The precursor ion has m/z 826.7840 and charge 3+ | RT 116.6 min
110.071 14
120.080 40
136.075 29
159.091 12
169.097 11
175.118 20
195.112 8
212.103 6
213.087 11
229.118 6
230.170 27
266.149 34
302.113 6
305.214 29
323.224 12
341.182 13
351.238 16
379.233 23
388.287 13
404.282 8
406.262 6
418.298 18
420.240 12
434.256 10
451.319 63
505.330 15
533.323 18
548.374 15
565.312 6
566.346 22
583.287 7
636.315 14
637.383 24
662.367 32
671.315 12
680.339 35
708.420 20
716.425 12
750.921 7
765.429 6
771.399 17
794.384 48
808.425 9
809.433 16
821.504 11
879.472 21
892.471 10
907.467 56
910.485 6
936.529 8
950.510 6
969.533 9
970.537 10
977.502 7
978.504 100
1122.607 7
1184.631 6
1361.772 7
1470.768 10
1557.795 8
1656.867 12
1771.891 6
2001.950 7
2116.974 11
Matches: {"[TMTpro]-ESDTGLAPPALWDLAADK[TMTpro]": 0.99}
Modifications: a TMTpro tag on the N-terminus and a TMTpro tag on K18; Formula: C99[13C]14H178N22[15N]4O35; Calculated mass: 2477.3299 Da; Precursor mass error: +0.1 ppm; Bonds covered: 12 of 17; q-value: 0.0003; Protein's organism: Mus musculus; Precursor neutral mass: 2477.330 Da; Order taken from the database: S2-D3, T4-G5, P8-L11
Annotated peaks:
- y1, 451.32
- y2, 566.35
- y3, 637.38
- y4, 708.42
- y5, 821.50
- y6, 936.53
- y7, 1122.61
- y11++, 750.92
- b1, 434.26
- b3, 636.32
- b5, 794.38
- b6, 907.47
- b7, 978.50
- a1, 406.26
- a6, 879.47
- a7, 950.51
- int(APP), 266.15
- int(LAPP), 379.23
- int(PPALW), 565.31
- int(PALWD), 583.29
- int(PPALWD), 680.34
- immonium W, 159.09
- cleaved tag, 305.21

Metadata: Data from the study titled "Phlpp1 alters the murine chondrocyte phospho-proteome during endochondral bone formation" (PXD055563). The sample derives from Mus musculus. Digestion was done with trypsin. For these measurements the instrument was Orbitrap Fusion Lumos.